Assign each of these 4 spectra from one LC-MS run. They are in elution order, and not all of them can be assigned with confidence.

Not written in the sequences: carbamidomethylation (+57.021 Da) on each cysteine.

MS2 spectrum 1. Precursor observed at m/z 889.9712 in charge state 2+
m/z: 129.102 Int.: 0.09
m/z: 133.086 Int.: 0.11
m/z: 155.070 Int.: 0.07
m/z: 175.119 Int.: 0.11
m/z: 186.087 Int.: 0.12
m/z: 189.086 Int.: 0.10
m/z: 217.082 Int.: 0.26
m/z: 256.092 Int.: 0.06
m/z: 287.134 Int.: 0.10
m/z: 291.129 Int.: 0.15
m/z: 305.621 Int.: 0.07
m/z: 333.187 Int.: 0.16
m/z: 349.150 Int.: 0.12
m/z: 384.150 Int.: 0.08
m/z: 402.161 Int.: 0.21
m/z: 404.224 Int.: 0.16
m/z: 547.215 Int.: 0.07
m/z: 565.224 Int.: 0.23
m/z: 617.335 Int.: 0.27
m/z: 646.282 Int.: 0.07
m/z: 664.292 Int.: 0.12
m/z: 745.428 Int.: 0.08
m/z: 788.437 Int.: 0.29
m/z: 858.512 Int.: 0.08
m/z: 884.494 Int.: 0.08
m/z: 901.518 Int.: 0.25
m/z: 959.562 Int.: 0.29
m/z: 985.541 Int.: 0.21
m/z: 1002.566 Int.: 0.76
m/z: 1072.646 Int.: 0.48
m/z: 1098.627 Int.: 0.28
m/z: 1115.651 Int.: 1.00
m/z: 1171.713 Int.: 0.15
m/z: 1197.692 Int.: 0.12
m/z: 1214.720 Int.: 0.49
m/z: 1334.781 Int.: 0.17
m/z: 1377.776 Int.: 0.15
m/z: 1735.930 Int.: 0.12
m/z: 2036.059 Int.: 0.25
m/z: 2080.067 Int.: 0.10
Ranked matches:
#1 DTGQYVLTLK(carb)NVAGTR 0.90
Mods: carbamylation on K10; Bond coverage: 11 of 15; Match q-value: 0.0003; Protein: Titin (Ttn, A2ASS6); Taxon: Mus musculus
Fragment annotation:
m/z: 129.102 Int.: 0.09 (unassigned)
m/z: 133.086 Int.: 0.11 (unassigned)
m/z: 155.070 Int.: 0.07 (unassigned)
m/z: 175.119 Int.: 0.11 (y1)
m/z: 186.087 Int.: 0.12 (GQ internal)
m/z: 189.086 Int.: 0.10 (a2)
m/z: 217.082 Int.: 0.26 (b2)
m/z: 256.092 Int.: 0.06 (b3-H2O)
m/z: 287.134 Int.: 0.10 (TGQ internal)
m/z: 291.129 Int.: 0.15 (unassigned)
m/z: 305.621 Int.: 0.07 (unassigned)
m/z: 333.187 Int.: 0.16 (y3)
m/z: 349.150 Int.: 0.12 (GQY internal)
m/z: 384.150 Int.: 0.08 (b4-H2O)
m/z: 402.161 Int.: 0.21 (b4)
m/z: 404.224 Int.: 0.16 (y4)
m/z: 547.215 Int.: 0.07 (b5-H2O)
m/z: 565.224 Int.: 0.23 (b5)
m/z: 617.335 Int.: 0.27 (y6)
m/z: 646.282 Int.: 0.07 (b6-H2O)
m/z: 664.292 Int.: 0.12 (b6)
m/z: 745.428 Int.: 0.08 (unassigned)
m/z: 788.437 Int.: 0.29 (y7)
m/z: 858.512 Int.: 0.08 (unassigned)
m/z: 884.494 Int.: 0.08 (y8-NH3)
m/z: 901.518 Int.: 0.25 (y8)
m/z: 959.562 Int.: 0.29 (unassigned)
m/z: 985.541 Int.: 0.21 (y9-NH3)
m/z: 1002.566 Int.: 0.76 (y9)
m/z: 1072.646 Int.: 0.48 (unassigned)
m/z: 1098.627 Int.: 0.28 (y10-NH3)
m/z: 1115.651 Int.: 1.00 (y10)
m/z: 1171.713 Int.: 0.15 (unassigned)
m/z: 1197.692 Int.: 0.12 (y11-NH3)
m/z: 1214.720 Int.: 0.49 (y11)
m/z: 1334.781 Int.: 0.17 (unassigned)
m/z: 1377.776 Int.: 0.15 (y12)
m/z: 1735.930 Int.: 0.12 (unassigned)
m/z: 2036.059 Int.: 0.25 (unassigned)
m/z: 2080.067 Int.: 0.10 (unassigned)

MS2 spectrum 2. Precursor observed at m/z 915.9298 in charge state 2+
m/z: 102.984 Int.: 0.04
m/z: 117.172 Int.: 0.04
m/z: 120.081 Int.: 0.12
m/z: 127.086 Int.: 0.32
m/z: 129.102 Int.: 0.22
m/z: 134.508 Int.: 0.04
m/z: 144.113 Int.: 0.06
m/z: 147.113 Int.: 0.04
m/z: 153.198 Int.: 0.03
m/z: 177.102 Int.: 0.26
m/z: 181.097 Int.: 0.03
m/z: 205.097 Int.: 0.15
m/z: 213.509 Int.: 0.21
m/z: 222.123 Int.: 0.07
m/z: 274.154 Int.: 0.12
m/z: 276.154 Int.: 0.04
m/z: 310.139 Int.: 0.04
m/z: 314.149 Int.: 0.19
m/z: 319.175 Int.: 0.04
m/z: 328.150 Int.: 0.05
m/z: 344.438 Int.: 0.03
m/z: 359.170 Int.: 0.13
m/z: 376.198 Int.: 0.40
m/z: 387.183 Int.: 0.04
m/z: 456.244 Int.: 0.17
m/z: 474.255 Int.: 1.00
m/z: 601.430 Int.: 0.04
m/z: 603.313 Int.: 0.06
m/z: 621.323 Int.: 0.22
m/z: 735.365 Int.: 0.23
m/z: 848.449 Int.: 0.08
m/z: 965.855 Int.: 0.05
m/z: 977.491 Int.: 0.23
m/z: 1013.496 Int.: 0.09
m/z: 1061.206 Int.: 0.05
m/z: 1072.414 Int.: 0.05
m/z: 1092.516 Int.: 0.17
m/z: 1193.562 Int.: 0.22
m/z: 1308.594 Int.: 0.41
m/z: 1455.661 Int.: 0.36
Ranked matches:
#1 GFK(ac)FDTDELNFPTEK at M+1 0.99
Mods: acetylation on K3; Bond coverage: 12 of 14; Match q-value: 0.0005; Protein: Sodium/potassium-transporting ATPase subunit alpha-2 (Atp1a2, Q6PIE5); Taxon: Mus musculus
Fragment annotation:
m/z: 102.984 Int.: 0.04 (unassigned)
m/z: 117.172 Int.: 0.04 (unassigned)
m/z: 120.081 Int.: 0.12 (imm. F)
m/z: 127.086 Int.: 0.32 (unassigned)
m/z: 129.102 Int.: 0.22 (y1-H2O)
m/z: 134.508 Int.: 0.04 (unassigned)
m/z: 144.113 Int.: 0.06 (unassigned)
m/z: 147.113 Int.: 0.04 (y1)
m/z: 153.198 Int.: 0.03 (unassigned)
m/z: 177.102 Int.: 0.26 (a2)
m/z: 181.097 Int.: 0.03 (unassigned)
m/z: 205.097 Int.: 0.15 (b2)
m/z: 213.509 Int.: 0.21 (unassigned)
m/z: 222.123 Int.: 0.07 (unassigned)
m/z: 274.154 Int.: 0.12 (unassigned)
m/z: 276.154 Int.: 0.04 (y2)
m/z: 310.139 Int.: 0.04 (PTE-H2O internal)
m/z: 314.149 Int.: 0.19 (unassigned)
m/z: 319.175 Int.: 0.04 (unassigned)
m/z: 328.150 Int.: 0.05 (PTE internal)
m/z: 344.438 Int.: 0.03 (unassigned)
m/z: 359.170 Int.: 0.13 (NFP internal)
m/z: 376.198 Int.: 0.40 (unassigned)
m/z: 387.183 Int.: 0.04 (unassigned)
m/z: 456.244 Int.: 0.17 (y4-H2O)
m/z: 474.255 Int.: 1.00 (y4)
m/z: 601.430 Int.: 0.04 (unassigned)
m/z: 603.313 Int.: 0.06 (y5-H2O)
m/z: 621.323 Int.: 0.22 (y5)
m/z: 735.365 Int.: 0.23 (y6)
m/z: 848.449 Int.: 0.08 (y7)
m/z: 965.855 Int.: 0.05 (unassigned)
m/z: 977.491 Int.: 0.23 (y8)
m/z: 1013.496 Int.: 0.09 (unassigned)
m/z: 1061.206 Int.: 0.05 (unassigned)
m/z: 1072.414 Int.: 0.05 (unassigned)
m/z: 1092.516 Int.: 0.17 (y9)
m/z: 1193.562 Int.: 0.22 (y10)
m/z: 1308.594 Int.: 0.41 (y11)
m/z: 1455.661 Int.: 0.36 (y12)

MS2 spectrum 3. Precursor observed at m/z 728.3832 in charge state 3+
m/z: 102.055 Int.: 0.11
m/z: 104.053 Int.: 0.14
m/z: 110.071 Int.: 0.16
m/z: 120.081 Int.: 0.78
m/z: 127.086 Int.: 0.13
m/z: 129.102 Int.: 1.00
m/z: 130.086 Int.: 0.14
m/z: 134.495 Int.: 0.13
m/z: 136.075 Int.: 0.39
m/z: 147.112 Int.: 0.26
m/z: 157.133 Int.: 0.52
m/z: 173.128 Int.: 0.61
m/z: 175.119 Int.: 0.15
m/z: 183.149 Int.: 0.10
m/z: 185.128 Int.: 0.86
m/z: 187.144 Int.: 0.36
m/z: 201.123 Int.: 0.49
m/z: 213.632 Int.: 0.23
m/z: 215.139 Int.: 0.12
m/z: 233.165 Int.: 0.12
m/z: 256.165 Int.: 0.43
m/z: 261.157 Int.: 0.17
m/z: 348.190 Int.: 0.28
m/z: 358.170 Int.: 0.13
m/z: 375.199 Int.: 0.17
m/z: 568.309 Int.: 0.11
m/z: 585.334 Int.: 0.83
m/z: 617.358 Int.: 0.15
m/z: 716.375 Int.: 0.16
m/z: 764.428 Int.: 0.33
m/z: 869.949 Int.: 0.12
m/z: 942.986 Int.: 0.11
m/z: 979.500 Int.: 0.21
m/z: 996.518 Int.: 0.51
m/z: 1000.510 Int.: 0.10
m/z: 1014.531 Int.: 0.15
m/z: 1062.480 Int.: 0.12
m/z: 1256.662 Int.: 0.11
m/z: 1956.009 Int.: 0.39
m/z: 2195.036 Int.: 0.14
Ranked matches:
#1 IAAFLQSDRFFK(ac)MPINNK at M+1 0.80
#2 IAAFLQ(deam)SDRFFK(ac)MPINNK 0.05
A deamidated peptide is hard to tell from a heavier isotope of the unmodified one.
Protein: Glutathione S-transferase Mu 5 (Gstm5, P48774); Taxon: Mus musculus
Fragment annotation, taking the likeliest candidate:
m/z: 102.055 Int.: 0.11 (unassigned)
m/z: 104.053 Int.: 0.14 (imm. M)
m/z: 110.071 Int.: 0.16 (unassigned)
m/z: 120.081 Int.: 0.78 (imm. F)
m/z: 127.086 Int.: 0.13 (unassigned)
m/z: 129.102 Int.: 1.00 (y1-H2O)
m/z: 130.086 Int.: 0.14 (y1-NH3)
m/z: 134.495 Int.: 0.13 (unassigned)
m/z: 136.075 Int.: 0.39 (unassigned)
m/z: 147.112 Int.: 0.26 (y1)
m/z: 157.133 Int.: 0.52 (a2)
m/z: 173.128 Int.: 0.61 (unassigned)
m/z: 175.119 Int.: 0.15 (unassigned)
m/z: 183.149 Int.: 0.10 (unassigned)
m/z: 185.128 Int.: 0.86 (b2)
m/z: 187.144 Int.: 0.36 (unassigned)
m/z: 201.123 Int.: 0.49 (unassigned)
m/z: 213.632 Int.: 0.23 (unassigned)
m/z: 215.139 Int.: 0.12 (unassigned)
m/z: 233.165 Int.: 0.12 (unassigned)
m/z: 256.165 Int.: 0.43 (b3)
m/z: 261.157 Int.: 0.17 (y2)
m/z: 348.190 Int.: 0.28 (unassigned)
m/z: 358.170 Int.: 0.13 (y3-NH3)
m/z: 375.199 Int.: 0.17 (y3)
m/z: 568.309 Int.: 0.11 (y5-NH3)
m/z: 585.334 Int.: 0.83 (y5)
m/z: 617.358 Int.: 0.15 (unassigned)
m/z: 716.375 Int.: 0.16 (y6)
m/z: 764.428 Int.: 0.33 (unassigned)
m/z: 869.949 Int.: 0.12 (unassigned)
m/z: 942.986 Int.: 0.11 (unassigned)
m/z: 979.500 Int.: 0.21 (unassigned)
m/z: 996.518 Int.: 0.51 (unassigned)
m/z: 1000.510 Int.: 0.10 (unassigned)
m/z: 1014.531 Int.: 0.15 (unassigned)
m/z: 1062.480 Int.: 0.12 (unassigned)
m/z: 1256.662 Int.: 0.11 (unassigned)
m/z: 1956.009 Int.: 0.39 (unassigned)
m/z: 2195.036 Int.: 0.14 (unassigned)

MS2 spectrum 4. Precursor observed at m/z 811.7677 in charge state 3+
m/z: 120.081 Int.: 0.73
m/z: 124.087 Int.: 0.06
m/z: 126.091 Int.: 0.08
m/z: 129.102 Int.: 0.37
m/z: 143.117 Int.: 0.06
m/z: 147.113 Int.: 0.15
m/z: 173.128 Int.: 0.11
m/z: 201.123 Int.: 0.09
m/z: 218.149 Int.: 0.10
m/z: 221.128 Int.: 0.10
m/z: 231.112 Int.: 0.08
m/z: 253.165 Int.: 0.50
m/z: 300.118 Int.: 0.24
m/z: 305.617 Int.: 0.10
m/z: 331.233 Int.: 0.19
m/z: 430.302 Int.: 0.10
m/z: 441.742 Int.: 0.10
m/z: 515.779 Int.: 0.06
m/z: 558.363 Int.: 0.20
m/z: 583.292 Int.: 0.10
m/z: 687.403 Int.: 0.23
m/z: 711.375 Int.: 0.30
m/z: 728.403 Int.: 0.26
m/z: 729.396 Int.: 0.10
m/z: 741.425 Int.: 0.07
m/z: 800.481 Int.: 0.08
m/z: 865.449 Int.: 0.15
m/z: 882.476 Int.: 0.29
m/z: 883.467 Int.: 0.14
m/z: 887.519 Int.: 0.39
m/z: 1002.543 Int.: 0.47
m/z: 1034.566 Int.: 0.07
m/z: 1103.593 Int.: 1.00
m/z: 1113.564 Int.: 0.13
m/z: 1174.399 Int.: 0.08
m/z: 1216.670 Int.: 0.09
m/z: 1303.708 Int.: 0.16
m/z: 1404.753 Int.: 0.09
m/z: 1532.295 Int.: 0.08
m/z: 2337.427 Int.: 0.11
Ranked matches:
#1 QRPDTLK(ac)FTSITDSLEQVLAK at M+1 0.80
#2 Q(deam)RPDTLK(ac)FTSITDSLEQVLAK 0.15
A deamidated peptide is hard to tell from a heavier isotope of the unmodified one.
Protein: Nebulin (Neb, A0A571BF58); Taxon: Mus musculus
Fragment annotation, taking the likeliest candidate:
m/z: 120.081 Int.: 0.73 (imm. F)
m/z: 124.087 Int.: 0.06 (unassigned)
m/z: 126.091 Int.: 0.08 (imm. K(ac)-NH3)
m/z: 129.102 Int.: 0.37 (y1-H2O)
m/z: 143.117 Int.: 0.06 (imm. K(ac))
m/z: 147.113 Int.: 0.15 (y1)
m/z: 173.128 Int.: 0.11 (unassigned)
m/z: 201.123 Int.: 0.09 (y2-NH3)
m/z: 218.149 Int.: 0.10 (y2)
m/z: 221.128 Int.: 0.10 (unassigned)
m/z: 231.112 Int.: 0.08 (unassigned)
m/z: 253.165 Int.: 0.50 (unassigned)
m/z: 300.118 Int.: 0.24 (unassigned)
m/z: 305.617 Int.: 0.10 (unassigned)
m/z: 331.233 Int.: 0.19 (y3)
m/z: 430.302 Int.: 0.10 (y4)
m/z: 441.742 Int.: 0.10 (unassigned)
m/z: 515.779 Int.: 0.06 (unassigned)
m/z: 558.363 Int.: 0.20 (y5)
m/z: 583.292 Int.: 0.10 (unassigned)
m/z: 687.403 Int.: 0.23 (y6)
m/z: 711.375 Int.: 0.30 (b6)
m/z: 728.403 Int.: 0.26 (unassigned)
m/z: 729.396 Int.: 0.10 (unassigned)
m/z: 741.425 Int.: 0.07 (unassigned)
m/z: 800.481 Int.: 0.08 (y7)
m/z: 865.449 Int.: 0.15 (unassigned)
m/z: 882.476 Int.: 0.29 (unassigned)
m/z: 883.467 Int.: 0.14 (unassigned)
m/z: 887.519 Int.: 0.39 (y8)
m/z: 1002.543 Int.: 0.47 (y9)
m/z: 1034.566 Int.: 0.07 (unassigned)
m/z: 1103.593 Int.: 1.00 (y10)
m/z: 1113.564 Int.: 0.13 (unassigned)
m/z: 1174.399 Int.: 0.08 (unassigned)
m/z: 1216.670 Int.: 0.09 (y11)
m/z: 1303.708 Int.: 0.16 (y12)
m/z: 1404.753 Int.: 0.09 (y13)
m/z: 1532.295 Int.: 0.08 (unassigned)
m/z: 2337.427 Int.: 0.11 (unassigned)

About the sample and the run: The sample under study is from Mus musculus. Sample conditions: genotype: PABPN1 knockdown (shRNA); extract: acetyl-lysine peptide enrichment. Proteins were subjected to digestion with trypsin. For these measurements the instrument was Q Exactive.